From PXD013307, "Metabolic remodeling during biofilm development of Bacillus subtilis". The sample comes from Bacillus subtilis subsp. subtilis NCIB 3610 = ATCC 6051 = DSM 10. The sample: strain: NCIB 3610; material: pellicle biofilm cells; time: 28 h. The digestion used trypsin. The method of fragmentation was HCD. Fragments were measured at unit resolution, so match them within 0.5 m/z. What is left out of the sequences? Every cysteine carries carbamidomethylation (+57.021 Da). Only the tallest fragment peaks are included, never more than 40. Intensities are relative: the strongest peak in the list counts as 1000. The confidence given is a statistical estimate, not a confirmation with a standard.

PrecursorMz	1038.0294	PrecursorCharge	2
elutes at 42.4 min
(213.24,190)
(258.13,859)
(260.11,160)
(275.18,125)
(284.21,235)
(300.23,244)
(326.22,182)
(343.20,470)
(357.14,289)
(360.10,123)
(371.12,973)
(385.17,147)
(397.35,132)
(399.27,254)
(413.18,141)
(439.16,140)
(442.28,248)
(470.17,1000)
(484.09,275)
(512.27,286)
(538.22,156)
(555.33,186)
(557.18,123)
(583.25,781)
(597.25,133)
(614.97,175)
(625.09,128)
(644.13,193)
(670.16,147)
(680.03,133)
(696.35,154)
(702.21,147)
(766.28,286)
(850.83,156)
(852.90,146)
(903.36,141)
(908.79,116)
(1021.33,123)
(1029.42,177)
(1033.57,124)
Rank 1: ADAIVLLSPEYHSGM[Oxidation]SGALK
Chance of being right: 60%
Alternatives: ADAIVLISPEYHSGM[Oxidation]SGALK - 30%
Measured neutral mass: 2074.044 Da
Ions assigned for the first candidate:
(213.24,190) [unknown]
(258.13,859) [b3]
(260.11,160) [y2]
(275.18,125) [unknown]
(284.21,235) [unknown]
(300.23,244) [unknown]
(326.22,182) [unknown]
(343.20,470) [a4]
(357.14,289) [unknown]
(360.10,123) [unknown]
(371.12,973) [b4]
(385.17,147) [unknown]
(397.35,132) [unknown]
(399.27,254) [unknown]
(413.18,141) [unknown]
(439.16,140) [unknown]
(442.28,248) [a5]
(470.17,1000) [b5]
(484.09,275) [unknown]
(512.27,286) [unknown]
(538.22,156) [unknown]
(555.33,186) [a6]
(557.18,123) [unknown]
(583.25,781) [b6]
(597.25,133) [unknown]
(614.97,175) [unknown]
(625.09,128) [unknown]
(644.13,193) [unknown]
(670.16,147) [unknown]
(680.03,133) [unknown]
(696.35,154) [b7]
(702.21,147) [unknown]
(766.28,286) [y8]
(850.83,156) [unknown]
(852.90,146) [y16^2]
(903.36,141) [y9]
(908.79,116) [unknown]
(1021.33,123) [unknown]
(1029.42,177) [unknown]
(1033.57,124) [unknown]